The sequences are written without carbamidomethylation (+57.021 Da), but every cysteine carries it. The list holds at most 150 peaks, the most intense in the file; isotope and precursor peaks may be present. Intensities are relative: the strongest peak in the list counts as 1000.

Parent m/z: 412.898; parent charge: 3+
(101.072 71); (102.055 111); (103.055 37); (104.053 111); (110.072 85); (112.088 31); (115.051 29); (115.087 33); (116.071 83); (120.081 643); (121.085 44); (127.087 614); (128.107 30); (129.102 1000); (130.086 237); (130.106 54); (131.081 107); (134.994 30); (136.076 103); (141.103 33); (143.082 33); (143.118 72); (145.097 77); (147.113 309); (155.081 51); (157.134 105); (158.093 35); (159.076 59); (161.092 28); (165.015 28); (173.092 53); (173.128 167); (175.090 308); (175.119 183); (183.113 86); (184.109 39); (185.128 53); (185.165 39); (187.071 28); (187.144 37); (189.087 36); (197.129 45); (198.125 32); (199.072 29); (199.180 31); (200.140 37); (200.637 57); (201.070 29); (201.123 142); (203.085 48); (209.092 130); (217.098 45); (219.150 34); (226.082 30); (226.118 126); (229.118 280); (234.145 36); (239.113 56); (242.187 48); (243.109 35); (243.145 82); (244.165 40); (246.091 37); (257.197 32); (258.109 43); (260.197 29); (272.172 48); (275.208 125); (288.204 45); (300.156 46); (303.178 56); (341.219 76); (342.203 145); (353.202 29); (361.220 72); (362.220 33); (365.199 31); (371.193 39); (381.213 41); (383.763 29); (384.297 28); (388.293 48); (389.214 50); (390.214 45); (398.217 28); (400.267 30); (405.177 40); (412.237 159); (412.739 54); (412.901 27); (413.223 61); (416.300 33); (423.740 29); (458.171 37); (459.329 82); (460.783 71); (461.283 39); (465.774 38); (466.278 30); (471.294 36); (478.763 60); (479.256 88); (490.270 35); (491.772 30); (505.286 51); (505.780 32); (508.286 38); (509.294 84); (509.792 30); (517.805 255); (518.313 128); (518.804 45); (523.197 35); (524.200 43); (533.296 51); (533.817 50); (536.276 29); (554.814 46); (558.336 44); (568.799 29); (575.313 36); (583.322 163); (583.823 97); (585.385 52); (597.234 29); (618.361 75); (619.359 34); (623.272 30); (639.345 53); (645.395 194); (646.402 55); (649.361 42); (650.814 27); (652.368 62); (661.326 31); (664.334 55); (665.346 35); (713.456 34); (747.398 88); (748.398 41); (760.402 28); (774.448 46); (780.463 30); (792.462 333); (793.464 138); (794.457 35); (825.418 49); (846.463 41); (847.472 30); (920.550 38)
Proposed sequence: AMNKFGEALKK [99%]
Formula: C55H93N15O15S | Calculated monoisotopic mass: 1235.6696 Da | Intensity explained: 41% | Backbone bonds with an ion: 9 of 10 | Protein match: N-alpha-acetyltransferase 15, NatA auxiliary subunit (NAA15, Q9BXJ9) | Protein positions: 497-507 | Protein's organism: Homo sapiens
Annotated peaks: 147.113 -> y1 +K, 275.208 -> y2 +K, 388.293 -> y3 +L, 459.329 -> y4 +A, 645.395 -> y6 +GE, 792.462 -> y7 +F, 920.550 -> y8 +K, 460.783 -> y8++, 517.805 -> y9++ +N, 583.322 -> y10++ +M, 203.085 -> b2 +AM, 129.102 -> y1-H2O, 130.086 -> y1-NH3, 257.197 -> y2-H2O, 774.448 -> y7-H2O, 509.294 -> y9-NH3++, 175.090 -> a2, 412.901 -> p+++, 258.109 -> GEA internal, 371.193 -> GEAL internal, 390.214 -> NKF internal, 405.177 -> FGEA internal, 102.055 -> Imm-E, 104.053 -> Imm-M, 120.081 -> Imm-F, 121.085 -> Imm-F M+1, 130.106 -> y1-H2O M+1, 461.283 -> y8++ M+1, 509.792 -> y9-NH3++ M+1, 583.823 -> y10++ M+1, 646.402 -> y6 M+1, 793.464 -> y7 M+1

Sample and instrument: Species: Homo sapiens. Experimental condition: strain: HCC1937; material: cells; extract: HLA class I bound peptides (immunoprecipitation); method: Q Exactive. Fragment ions were generated by HCD.